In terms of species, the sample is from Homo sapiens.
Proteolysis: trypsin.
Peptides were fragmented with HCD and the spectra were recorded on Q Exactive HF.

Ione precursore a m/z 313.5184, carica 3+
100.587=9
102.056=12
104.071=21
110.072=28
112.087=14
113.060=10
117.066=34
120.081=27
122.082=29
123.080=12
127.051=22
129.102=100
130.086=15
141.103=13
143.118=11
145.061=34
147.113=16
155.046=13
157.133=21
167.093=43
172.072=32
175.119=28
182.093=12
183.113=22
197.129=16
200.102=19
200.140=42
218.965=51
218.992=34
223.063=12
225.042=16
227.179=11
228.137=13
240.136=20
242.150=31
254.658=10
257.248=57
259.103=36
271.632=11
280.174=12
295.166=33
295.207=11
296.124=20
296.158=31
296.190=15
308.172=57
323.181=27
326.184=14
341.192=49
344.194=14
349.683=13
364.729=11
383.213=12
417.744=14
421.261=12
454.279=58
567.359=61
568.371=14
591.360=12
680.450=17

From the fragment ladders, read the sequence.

Since the precursor at m/z 313.5184 has charge 3+, its neutral mass is 937.533 Da.

y ions read from the C-terminal end; the starting point is water plus a proton (19.018):
y1 147.113: +128.095 = K
y2 341.192: +194.079 = H(+57.02)
y3 454.279: +113.087 = L/I
y4 567.359: +113.080 = L/I
y5 680.450: +113.091 = L/I
MH+ minus the last y ion: 258.09 = maybe E + E

Starting from a proton (1.007), the b series reads from the N-terminus:
b2 145.061: +144.054 = a gap consistent with G + S
b3 259.103: +114.042 = N

Result: <144.054>NLLLH(cam)K, incomplete where a mass is shown. Read L as L or I.

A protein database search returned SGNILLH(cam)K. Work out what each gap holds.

SG weighs 144.053, for the gap of 144.054.
The peptide's calculated mass is 937.535 Da.

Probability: 0.90
Peak annotations: 147.113 -> y1, 341.192 -> y2, 454.279 -> y3, 567.359 -> y4, 680.450 -> y5, 145.061 -> b2, 259.103 -> b3, 129.102 -> y1-H2O, 130.086 -> y1-NH3, 323.181 -> y2-H2O, 417.744 -> y7-NH3++, 127.051 -> b2-H2O, 117.066 -> a2, 110.072 -> imm. H